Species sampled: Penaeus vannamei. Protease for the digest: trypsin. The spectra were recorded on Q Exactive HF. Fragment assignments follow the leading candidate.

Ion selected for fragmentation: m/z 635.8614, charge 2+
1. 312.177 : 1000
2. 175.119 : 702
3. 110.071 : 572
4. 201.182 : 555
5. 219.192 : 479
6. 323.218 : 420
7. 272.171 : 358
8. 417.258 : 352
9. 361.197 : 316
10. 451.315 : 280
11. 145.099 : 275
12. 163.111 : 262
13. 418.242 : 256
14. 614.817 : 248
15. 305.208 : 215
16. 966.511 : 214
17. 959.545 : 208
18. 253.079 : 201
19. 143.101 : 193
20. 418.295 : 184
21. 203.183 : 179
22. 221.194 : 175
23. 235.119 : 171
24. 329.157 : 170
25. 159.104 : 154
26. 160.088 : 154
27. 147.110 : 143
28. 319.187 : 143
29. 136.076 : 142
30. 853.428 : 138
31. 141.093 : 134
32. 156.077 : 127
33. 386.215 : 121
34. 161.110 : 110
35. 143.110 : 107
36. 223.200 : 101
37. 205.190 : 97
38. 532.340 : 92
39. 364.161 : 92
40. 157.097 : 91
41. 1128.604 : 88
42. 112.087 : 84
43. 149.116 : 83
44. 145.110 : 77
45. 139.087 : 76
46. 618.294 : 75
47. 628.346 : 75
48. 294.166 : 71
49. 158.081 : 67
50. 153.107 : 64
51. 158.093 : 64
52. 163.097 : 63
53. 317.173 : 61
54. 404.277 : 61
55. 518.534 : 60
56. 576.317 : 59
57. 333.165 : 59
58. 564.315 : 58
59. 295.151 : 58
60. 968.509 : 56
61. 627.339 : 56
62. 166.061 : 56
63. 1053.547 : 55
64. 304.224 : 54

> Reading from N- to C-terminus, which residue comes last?
Arginine, written R.

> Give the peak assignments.
  110.071 imm. H
  112.087 imm. R-NH3
  158.093 y1-NH3
  175.119 y1
  294.166 y2-H2O
  295.151 y2-NH3
  312.177 y2
  418.295 b1
  532.340 b2
  853.428 y7
  959.545 b6

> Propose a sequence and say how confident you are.
[iTRAQ8plex]-INAQLDHR 90%

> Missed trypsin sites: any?
None were missed.

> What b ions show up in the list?
b1, b2 and b6.

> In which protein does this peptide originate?
Putative 26S proteasome non-ATPase regulatory subunit 11-like (C7M84_013943, A0A423SUQ5), residues 902 to 909.